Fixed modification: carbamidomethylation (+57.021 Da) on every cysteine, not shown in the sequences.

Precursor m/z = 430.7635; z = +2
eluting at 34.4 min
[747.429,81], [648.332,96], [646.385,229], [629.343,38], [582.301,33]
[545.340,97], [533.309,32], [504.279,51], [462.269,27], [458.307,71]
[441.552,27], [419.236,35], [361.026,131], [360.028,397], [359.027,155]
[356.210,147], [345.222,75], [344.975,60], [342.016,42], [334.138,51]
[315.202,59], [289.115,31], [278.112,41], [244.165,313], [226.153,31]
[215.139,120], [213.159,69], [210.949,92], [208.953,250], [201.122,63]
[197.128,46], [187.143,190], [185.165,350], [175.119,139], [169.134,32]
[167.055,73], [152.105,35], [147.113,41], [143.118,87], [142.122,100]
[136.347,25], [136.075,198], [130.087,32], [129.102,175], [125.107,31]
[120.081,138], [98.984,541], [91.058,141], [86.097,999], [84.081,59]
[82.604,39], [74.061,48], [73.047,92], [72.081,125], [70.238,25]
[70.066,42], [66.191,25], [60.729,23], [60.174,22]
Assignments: y1 (175.119); y3 (345.222); y4 (458.307); y5 (545.340); y6 (646.385); y7 (747.429); b2 (215.139); b2-H2O (197.128); a2 (187.143); imm(T) (74.061); imm(L/I) (86.097)
Match: LTTSLGLR (0.99)
Modifications: none
Formula: C37H69N11O12
Theoretical neutral mass: 859.5127 Da
Error: -0.3 ppm
Bond coverage: 6 of 7
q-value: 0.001
Protein's organism: Aspergillus brasiliensis
Measured neutral mass: 859.512 Da
Residues whose order the peaks leave open: G6-L7

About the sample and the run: Sample from Aspergillus brasiliensis CBS 101740. Sample details: strain: CBS 101740; material: conidia; treatment: pulsed light; dose: 1.24 J/cm2. enzyme=trypsin. Spectra from Q Exactive HF.